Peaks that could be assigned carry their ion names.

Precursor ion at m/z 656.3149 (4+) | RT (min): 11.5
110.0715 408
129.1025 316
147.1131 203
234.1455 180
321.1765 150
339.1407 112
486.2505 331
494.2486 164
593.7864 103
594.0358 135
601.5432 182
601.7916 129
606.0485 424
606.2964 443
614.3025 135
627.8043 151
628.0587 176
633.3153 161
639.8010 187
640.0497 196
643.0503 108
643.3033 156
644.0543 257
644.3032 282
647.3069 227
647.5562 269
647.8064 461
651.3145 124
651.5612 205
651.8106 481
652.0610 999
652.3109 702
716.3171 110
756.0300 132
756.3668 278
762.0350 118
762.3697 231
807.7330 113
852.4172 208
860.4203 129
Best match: no reliable match
Observed mass: 2621.230 Da

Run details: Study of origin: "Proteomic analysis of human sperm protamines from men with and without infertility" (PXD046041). The sample derives from Homo sapiens. Conditions of this sample: material: sperm; extract: acid-extracted protamines, gel bands of protamine 1 and 2. Proteins were subjected to digestion with trypsin. Note that the instrument was Orbitrap Fusion Lumos.